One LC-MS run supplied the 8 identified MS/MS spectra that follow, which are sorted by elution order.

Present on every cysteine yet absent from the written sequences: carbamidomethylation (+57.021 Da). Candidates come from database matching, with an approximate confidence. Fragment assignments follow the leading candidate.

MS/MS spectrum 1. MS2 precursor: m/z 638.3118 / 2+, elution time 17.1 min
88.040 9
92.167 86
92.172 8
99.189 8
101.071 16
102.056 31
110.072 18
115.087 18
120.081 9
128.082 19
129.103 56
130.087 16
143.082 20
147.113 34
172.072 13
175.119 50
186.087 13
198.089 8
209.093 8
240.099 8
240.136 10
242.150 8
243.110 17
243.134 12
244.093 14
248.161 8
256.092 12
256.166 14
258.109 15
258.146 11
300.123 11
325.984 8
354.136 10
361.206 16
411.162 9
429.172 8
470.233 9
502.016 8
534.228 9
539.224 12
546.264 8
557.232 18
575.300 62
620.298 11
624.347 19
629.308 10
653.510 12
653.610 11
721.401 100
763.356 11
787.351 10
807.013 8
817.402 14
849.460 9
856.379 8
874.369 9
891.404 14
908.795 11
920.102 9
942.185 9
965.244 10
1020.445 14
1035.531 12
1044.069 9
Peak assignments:
imm. Q	101.071
imm. E	102.056
a2	115.087
y1-H2O	129.103
y1-NH3	130.087
b2	143.082
y1	147.113
y2	248.161
b3	256.166
p-H2O^2	629.308
y6	763.356
y7-NH3	874.369
y7	891.404
y8	1020.445
Suggested sequence: AALEQQEEETK
Certainty: 0.99
Modifications: none | Chemical formula: C52H86N14O23 | Precursor mass error: +7.9 ppm | Share of listed intensity explained: 25% | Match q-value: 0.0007 | From protein: KN motif and ankyrin repeat domain-containing protein 4 (Kank4, Q6P9J5) | Location: 371-381 | Taxon: Mus musculus | Precursor neutral mass: 1274.609 Da | Order not fixed by the main ion series: Q6-E9

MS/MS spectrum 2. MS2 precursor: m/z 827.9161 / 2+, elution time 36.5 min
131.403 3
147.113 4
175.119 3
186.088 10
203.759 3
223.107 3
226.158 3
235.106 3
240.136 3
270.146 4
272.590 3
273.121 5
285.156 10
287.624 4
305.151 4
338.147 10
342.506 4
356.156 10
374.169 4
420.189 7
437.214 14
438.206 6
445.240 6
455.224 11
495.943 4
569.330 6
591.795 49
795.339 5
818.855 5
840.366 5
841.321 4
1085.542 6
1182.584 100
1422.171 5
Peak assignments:
y1	147.113
b2	186.088
b3	273.121
b4-H2O	356.156
b4	374.169
b5-H2O	455.224
y5	569.330
y11^2	591.795
y10	1085.542
y11	1182.584
Suggested sequence: GQSTVPPCTASPEPVK
Certainty: 0.90
Modifications: only the fixed ones | Chemical formula: C70H115N19O25S | Precursor mass error: +8.7 ppm | Share of listed intensity explained: 63% | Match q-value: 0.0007 | From protein: Microtubule-associated protein 4 (Map4, P27546) | Location: 588-603 | Taxon: Mus musculus | Precursor neutral mass: 1653.818 Da | Order not fixed by the main ion series: G1-Q2, P7-S11, P12-V15

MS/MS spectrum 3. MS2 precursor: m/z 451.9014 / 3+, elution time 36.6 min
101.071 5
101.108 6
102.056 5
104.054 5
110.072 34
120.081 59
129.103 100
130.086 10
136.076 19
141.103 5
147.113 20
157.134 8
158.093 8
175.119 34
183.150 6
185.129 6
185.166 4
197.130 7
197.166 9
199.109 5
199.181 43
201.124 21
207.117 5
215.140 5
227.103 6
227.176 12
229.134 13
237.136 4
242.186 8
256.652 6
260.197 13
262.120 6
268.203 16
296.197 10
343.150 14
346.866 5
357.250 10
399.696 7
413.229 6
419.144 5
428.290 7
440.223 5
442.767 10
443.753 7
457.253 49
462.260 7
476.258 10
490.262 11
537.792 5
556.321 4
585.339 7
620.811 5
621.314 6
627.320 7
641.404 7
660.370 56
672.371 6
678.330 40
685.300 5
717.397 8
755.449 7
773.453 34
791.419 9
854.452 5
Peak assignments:
imm. E	102.056
imm. H	110.072
imm. Y	136.076
y1-NH3	158.093
y1	175.119
a2	183.150
y5^2	229.134
b7^2	399.696
y5-NH3	440.223
y5	457.253
y6	556.321
y12^2	620.811
y12^2 13C	621.314
internal-PEYSAH	685.300
Suggested sequence: LPEYSAHVPAGGR
Certainty: 0.90
Modifications: none | Chemical formula: C60H92N18O18 | Precursor mass error: -1.0 ppm | Share of listed intensity explained: 23% | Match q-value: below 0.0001 | From protein: Capping protein inhibiting regulator of actin like (Cracdl, E9Q3M9) | Location: 804-816 | Taxon: Mus musculus | Precursor neutral mass: 1352.682 Da | Order not fixed by the main ion series: P2-H7, P9-G12

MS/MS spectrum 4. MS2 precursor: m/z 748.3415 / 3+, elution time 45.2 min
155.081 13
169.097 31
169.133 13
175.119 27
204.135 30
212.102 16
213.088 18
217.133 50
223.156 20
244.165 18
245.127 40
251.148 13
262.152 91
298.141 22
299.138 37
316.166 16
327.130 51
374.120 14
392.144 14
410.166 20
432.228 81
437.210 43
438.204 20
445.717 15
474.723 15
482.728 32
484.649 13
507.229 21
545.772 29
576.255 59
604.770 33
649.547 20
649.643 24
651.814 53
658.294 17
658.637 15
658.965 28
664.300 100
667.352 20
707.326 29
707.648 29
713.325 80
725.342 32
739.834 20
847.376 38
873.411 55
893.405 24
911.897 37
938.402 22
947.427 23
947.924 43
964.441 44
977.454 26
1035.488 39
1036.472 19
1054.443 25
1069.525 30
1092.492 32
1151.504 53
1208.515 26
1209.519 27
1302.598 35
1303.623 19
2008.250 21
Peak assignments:
y2	204.135
internal-GPG	212.102
internal-PGGD	327.130
y4	432.228
b10-H2O^2	438.204
b11^2	482.728
y11^2	576.255
y12^2	604.770
b10	893.405
b11	964.441
b12	1035.488
y10	1054.443
b13	1092.492
y11	1151.504
y12	1208.515
y12 13C	1209.519
b16	1303.623
Suggested sequence: SAHGPLGDSAAAGPGGDTEYPMGK
Certainty: 0.90
Modifications: none | Chemical formula: C94H143N27O35S | Precursor mass error: +2.9 ppm | Share of listed intensity explained: 30% | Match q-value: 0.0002 | From protein: Serine/threonine-protein kinase BRSK2 (Brsk2, Q69Z98) | Location: 697-720 | Taxon: Mus musculus | Precursor neutral mass: 2242.003 Da | Order not fixed by the main ion series: S1-A10, D17-Y20, P21-M22, G23-K24

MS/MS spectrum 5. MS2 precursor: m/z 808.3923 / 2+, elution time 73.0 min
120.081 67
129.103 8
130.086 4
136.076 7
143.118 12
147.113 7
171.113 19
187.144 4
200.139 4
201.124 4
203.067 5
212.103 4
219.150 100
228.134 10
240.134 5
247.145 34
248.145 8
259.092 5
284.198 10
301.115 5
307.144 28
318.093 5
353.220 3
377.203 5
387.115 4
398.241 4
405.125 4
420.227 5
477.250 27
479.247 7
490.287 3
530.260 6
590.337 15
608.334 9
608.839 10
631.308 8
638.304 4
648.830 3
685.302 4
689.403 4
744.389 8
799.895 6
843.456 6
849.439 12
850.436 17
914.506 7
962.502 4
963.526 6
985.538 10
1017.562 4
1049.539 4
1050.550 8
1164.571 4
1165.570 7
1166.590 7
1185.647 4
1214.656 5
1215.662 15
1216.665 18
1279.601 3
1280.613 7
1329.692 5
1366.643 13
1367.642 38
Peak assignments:
y4	530.260
y5	631.308
y6	744.389
y7	843.456
y8	914.506
y9	985.538
b12-H2O	1165.570
y11	1185.647
Suggested sequence: [-17.0265]-QGDM[+15.9949]SLAAVLTPEER
Certainty: 0.90
Modifications: cyclisation to pyroglutamate on the N-terminus and oxidation on M4 | Chemical formula: C67H110N18O26S | Precursor mass error: +8.7 ppm | Share of listed intensity explained: 8% | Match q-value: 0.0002 | From protein: EPM2A-interacting protein 1 (Epm2aip1, Q8VEH5) | Location: 83-97 | Taxon: Mus musculus | Precursor neutral mass: 1614.770 Da | Order not fixed by the main ion series: Q1-M4, S5-L6, P12-R15

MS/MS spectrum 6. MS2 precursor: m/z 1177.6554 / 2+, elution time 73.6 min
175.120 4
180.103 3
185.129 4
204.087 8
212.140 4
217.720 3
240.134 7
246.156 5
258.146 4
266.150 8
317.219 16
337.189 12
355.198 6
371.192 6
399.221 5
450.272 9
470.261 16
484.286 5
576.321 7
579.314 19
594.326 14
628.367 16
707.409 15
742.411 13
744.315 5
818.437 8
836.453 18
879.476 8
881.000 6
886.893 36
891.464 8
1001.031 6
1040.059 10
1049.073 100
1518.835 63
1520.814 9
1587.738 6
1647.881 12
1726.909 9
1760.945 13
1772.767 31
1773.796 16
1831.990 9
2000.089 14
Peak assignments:
internal-AL	185.129
b3-H2O	240.134
b3	258.146
internal-PPA	266.150
y3	317.219
b4-H2O	337.189
b4	355.198
internal-PPAAL	450.272
b7-H2O	576.321
internal-PPAALE	579.314
b7	594.326
y6	628.367
b8	707.409
y7	742.411
b9-H2O	818.437
b9	836.453
y8	879.476
y20-H2O^2	1040.059
y20^2	1049.073
y14	1518.835
y15	1647.881
b17	1726.909
y16	1760.945
y17	1831.990
y19	2000.089
Suggested sequence: GSLPPAALEPQTTVIHNPVDGIK
Certainty: 0.90
Modifications: none | Chemical formula: C105H172N28O33 | Precursor mass error: +13.6 ppm | Share of listed intensity explained: 69% | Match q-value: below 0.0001 | From protein: Calcium/calmodulin-dependent protein kinase type II subunit beta (Camk2b, P28652) | Location: 370-392 | Taxon: Mus musculus | Precursor neutral mass: 2353.296 Da | Order not fixed by the main ion series: G1-L3, P5-A6, P10-I15, P18-D20, G21-K23

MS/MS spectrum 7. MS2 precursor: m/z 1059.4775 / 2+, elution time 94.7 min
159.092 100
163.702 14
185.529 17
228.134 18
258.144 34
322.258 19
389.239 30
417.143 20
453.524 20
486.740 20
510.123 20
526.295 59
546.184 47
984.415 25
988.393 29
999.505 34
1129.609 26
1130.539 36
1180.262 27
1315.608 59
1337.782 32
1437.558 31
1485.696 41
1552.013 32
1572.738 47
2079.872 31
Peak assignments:
imm. W	159.092
internal-LN	228.134
y2-H2O	258.144
y3	389.239
b3	417.143
y4	526.295
b4	546.184
b9	988.393
y8	999.505
y9	1130.539
y11	1315.608
y13	1485.696
y14	1572.738
Suggested sequence: DDWESGLNAMECALHLEK
Certainty: 0.90
Modifications: only the fixed ones | Chemical formula: C89H136N24O32S2 | Precursor mass error: +9.9 ppm | Share of listed intensity explained: 64% | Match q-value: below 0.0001 | From protein: Ferritin heavy chain (Fth1, P09528) | Location: 92-109 | Taxon: Mus musculus | Precursor neutral mass: 2116.940 Da | Order not fixed by the main ion series: D1-W3, G6-L7, N8-A9, E11-L14, L16-K18

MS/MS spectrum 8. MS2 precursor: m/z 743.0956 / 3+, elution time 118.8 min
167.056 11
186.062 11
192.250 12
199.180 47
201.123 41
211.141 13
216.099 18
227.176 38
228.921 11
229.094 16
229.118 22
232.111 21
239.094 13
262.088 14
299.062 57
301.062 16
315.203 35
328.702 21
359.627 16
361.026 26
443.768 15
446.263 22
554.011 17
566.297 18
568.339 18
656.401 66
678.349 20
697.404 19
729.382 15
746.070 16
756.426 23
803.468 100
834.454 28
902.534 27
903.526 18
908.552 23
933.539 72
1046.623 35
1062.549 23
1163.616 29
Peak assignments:
a2	199.180
y2-NH3	201.123
b2	227.176
internal-NGG	229.094
internal-ID	229.118
internal-TC	262.088
y6^2	328.702
y4	446.263
b6	568.339
y6	656.401
y7	803.468
y8	902.534
b10	908.552
b12-H2O	1046.623
y9	1062.549
y10	1163.616
Suggested sequence: LINGGIAGLVGVTCVFPIDLAK
Certainty: 0.90
Modifications: only the fixed ones | Chemical formula: C102H171N25O28S | Precursor mass error: +9.1 ppm | Share of listed intensity explained: 51% | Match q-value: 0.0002 | From protein: Mitochondrial glutamate carrier 2 (Slc25a18, Q9DB41) | Location: 17-38 | Taxon: Mus musculus | Precursor neutral mass: 2226.265 Da | Order not fixed by the main ion series: N3-I6, A7-V10, G11-V12, P17-I18, D19-K22

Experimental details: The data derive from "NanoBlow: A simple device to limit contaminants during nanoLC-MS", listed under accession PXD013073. Taxonomy: Mus musculus. Experimental condition: material: brain tryptic digest; dose: 100 ng peptide injected. Digest: trypsin. Measured on Q Exactive (HCD).